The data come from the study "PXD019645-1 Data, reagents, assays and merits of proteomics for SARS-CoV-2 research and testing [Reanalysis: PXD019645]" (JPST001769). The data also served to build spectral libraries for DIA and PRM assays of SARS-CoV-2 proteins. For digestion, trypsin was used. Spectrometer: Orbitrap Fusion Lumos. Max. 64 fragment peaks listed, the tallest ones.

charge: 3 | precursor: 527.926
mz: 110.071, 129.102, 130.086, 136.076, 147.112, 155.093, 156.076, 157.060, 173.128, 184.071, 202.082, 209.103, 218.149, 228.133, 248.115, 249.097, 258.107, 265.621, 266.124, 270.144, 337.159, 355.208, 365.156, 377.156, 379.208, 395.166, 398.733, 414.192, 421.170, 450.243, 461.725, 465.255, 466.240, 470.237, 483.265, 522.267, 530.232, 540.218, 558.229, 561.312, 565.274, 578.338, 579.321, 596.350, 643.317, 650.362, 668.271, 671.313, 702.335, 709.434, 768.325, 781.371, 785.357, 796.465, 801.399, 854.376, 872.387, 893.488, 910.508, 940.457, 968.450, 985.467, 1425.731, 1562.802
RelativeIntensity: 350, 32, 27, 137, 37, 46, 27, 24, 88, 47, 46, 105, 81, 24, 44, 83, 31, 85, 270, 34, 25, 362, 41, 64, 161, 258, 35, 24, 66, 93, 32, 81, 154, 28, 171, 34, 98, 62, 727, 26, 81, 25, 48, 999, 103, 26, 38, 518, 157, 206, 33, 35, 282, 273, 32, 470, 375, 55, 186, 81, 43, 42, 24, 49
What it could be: {"HGDMVQLVHGMTTR": "moderate"}
Neutral mass: 1580.756 Da
Fragment annotation:
| m/z | ion |
|---|---|
| 110.071 | imm(H) |
| 540.218 | b5 |
| 565.274 | y5 |
| 668.271 | b6 |
| 702.335 | y6 |
| 781.371 | b7 |
| 801.399 | y7 |